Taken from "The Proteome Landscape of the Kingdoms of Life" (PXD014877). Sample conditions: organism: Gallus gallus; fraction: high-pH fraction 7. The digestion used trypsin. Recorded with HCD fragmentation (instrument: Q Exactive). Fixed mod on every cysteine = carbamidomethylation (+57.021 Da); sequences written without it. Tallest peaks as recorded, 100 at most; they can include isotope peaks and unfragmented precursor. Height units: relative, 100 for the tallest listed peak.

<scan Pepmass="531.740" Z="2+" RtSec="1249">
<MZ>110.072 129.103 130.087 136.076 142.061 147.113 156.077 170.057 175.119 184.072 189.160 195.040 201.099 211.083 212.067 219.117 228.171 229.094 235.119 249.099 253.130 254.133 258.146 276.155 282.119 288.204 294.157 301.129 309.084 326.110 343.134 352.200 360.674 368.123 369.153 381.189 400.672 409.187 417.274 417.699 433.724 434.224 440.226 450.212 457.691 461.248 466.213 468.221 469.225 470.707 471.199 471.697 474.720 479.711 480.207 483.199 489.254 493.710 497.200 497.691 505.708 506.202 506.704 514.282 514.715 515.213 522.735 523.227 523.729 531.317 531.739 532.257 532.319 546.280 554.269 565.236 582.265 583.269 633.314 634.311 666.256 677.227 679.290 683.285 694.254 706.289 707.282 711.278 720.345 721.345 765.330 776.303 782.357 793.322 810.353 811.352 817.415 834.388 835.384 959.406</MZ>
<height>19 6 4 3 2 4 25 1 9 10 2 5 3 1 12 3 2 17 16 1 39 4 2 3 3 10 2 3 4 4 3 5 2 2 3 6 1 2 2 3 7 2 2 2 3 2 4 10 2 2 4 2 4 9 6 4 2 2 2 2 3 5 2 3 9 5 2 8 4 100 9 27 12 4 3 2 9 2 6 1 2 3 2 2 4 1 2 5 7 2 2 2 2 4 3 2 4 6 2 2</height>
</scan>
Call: NNNSSGHVPH (confident)
Molecular formula: C42H63N17O16 | Theoretical neutral mass: 1061.4639 Da
Annotation: 156.077 y1, 253.130 y2, 352.200 y3, 489.254 y4, 546.280 y5, 633.314 y6, 720.345 y7, 360.674 y7²⁺, 834.388 y8, 417.699 y8²⁺, 474.720 y9²⁺, 229.094 b2, 343.134 b3, 711.278 b7, 810.353 b8, 235.119 y2-H2O, 409.187 y8-NH3²⁺, 211.083 b2-H2O, 212.067 b2-NH3, 326.110 b3-NH3, 694.254 b7-NH3, 793.322 b8-NH3, 201.099 a2, 683.285 a7, 782.357 a8, 522.735 precursor-H2O²⁺, 523.227 precursor-NH3²⁺, 531.739 precursor²⁺, 282.119 internal SGH, 294.157 internal GHV, 369.153 internal SSGH, 381.189 internal SGHV, 110.072 imm H, 254.133 y2 iso1, 523.729 precursor-NH3²⁺ iso1, 634.311 y6 iso1, 721.345 y7 iso1, 811.352 b8 iso1